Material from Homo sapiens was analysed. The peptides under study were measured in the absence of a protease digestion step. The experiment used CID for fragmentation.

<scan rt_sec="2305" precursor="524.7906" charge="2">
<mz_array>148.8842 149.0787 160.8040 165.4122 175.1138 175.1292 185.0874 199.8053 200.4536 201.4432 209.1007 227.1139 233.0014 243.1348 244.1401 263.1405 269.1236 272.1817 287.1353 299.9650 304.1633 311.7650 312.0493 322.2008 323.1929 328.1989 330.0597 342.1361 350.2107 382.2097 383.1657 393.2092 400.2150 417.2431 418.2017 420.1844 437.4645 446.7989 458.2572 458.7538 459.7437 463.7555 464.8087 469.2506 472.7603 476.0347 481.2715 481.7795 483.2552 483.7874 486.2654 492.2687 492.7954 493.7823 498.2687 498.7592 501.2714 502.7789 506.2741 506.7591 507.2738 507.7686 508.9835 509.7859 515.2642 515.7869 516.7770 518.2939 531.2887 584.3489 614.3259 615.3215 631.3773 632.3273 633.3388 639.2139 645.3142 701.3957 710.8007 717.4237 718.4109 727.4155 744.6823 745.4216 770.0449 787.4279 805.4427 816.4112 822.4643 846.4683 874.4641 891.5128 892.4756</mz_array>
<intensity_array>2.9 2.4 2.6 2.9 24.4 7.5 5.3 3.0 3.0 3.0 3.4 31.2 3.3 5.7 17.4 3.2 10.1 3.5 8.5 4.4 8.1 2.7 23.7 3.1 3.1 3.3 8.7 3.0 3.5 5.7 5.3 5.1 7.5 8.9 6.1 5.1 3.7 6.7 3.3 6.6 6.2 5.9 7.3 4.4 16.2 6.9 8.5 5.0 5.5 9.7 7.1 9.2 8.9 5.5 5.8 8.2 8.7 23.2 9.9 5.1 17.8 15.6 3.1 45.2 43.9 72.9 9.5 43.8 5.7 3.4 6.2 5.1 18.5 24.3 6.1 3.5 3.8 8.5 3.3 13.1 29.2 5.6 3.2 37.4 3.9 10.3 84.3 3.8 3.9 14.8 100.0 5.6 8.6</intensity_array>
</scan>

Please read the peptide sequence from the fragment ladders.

A neutral mass of 1047.567 Da follows from the precursor at m/z 524.7906 with charge 2+.

y series from the C-terminal end, starting value H2O + H+ (19.018):
y2 304.1633: +285.1455 = a mass that would fit E + R, or V + W
y3 417.2431: +113.0798 = L/I
y4 518.2939: +101.0508 = T
y5 631.3773: +113.0834 = L/I
y6 718.4109: +87.0336 = S
y7 805.4427: +87.0318 = S
From the end of the y ladder to the whole peptide (MH+): 243.13 = a mass that would fit D + K, or R + S

b series, N-terminal end first, starting from the mass of a proton (1.007):
b2 244.1401: +243.1328 = a mass that would fit D + K, or R + S
b4 418.2017: +174.0616 = a mass that would fit A + C, or S + S
b5 531.2887: +113.0870 = L/I
b7 745.4216: +214.1329 = a mass that would fit L/I + T
b8 874.4641: +129.0425 = E
Step from the final b ion to the whole peptide (MH+ - H2O): 156.10 = R

The steps fix <243.1328>SSLTLER, where a mass stands for residues that they leave open. L stands for leucine or isoleucine, which have the same mass.

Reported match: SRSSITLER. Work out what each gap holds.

243.1328 Da is SR, whose residues add up to 243.133.
Total: 1047.567 Da calculated, 1047.567 Da from the precursor.

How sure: 99%
Matched peaks: 304.16 y2+ | 417.24 y3+ | 518.29 y4+ | 631.38 y5+ | 718.41 y6+ | 805.44 y7+ | 481.27 y8++ | 244.14 b2+ | 418.20 b4+ | 531.29 b5+ | 745.42 b7+ | 874.46 b8+ | 287.14 y2-NH3+ | 400.22 y3-NH3+ | 501.27 y4-NH3+ | 787.43 y7-H2O+ | 472.76 y8-NH3++ | 227.11 b2-NH3+ | 614.33 b6-H2O+ | 727.42 b7-H2O+ | 717.42 a7+ | 846.47 a8+ | 515.79 parent-H2O++ | 243.13 internal-LE